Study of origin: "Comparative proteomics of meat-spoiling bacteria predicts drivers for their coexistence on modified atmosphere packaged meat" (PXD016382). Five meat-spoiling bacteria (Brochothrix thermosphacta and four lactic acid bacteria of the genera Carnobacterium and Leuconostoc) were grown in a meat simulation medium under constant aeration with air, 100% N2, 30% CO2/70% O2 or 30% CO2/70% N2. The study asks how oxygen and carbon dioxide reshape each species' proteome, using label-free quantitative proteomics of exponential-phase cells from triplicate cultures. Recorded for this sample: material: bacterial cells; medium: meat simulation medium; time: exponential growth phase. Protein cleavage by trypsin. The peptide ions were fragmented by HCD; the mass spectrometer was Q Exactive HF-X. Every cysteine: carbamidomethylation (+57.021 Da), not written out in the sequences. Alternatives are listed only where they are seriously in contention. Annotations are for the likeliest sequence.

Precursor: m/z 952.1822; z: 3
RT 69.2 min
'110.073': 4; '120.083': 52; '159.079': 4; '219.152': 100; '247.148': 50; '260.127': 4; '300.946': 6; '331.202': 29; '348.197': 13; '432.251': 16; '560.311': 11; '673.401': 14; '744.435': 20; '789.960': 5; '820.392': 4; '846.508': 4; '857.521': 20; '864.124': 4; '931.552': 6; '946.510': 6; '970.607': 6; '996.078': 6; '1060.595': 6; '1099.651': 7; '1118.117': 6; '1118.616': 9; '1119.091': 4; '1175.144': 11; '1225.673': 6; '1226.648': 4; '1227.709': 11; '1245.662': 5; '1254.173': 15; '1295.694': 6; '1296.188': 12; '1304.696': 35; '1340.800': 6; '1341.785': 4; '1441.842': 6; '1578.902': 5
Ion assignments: a2 219.152, imm F 120.083, b2 247.148, y24^2 1304.696, y3 331.202, y7 744.435, y8 857.521, y4 432.251, y23^2 1254.173, y6 673.401, b3 348.197, y24-NH3^2 1296.188, y11 1227.709, y5 560.311, y21^2 1175.144, y20^2+i 1118.616, y10 1099.651, y24-H2O^2 1295.694, y13 1441.842, y9 970.607, y22^2 1225.673, y18^2 996.078, y17^2 931.552, y20^2 1118.117, parent-NH3^3 946.510, y12 1340.800, y19^2 1060.595, y23-NH3^2 1245.662, y14 1578.902, y14^2 789.960, y15^2 846.508, imm H 110.073, int. TG 159.079, int. TGT 260.127
Top candidate: FVTGTNDEEAVLHTIQEILALQTPSK (near certain, 99%)
Modified residues: none | Intensity explained: 95% | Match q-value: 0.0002 | Precursor neutral mass: 2853.525 Da | Order not shown by the fragments: F1-V2, A10-V11, P24-K26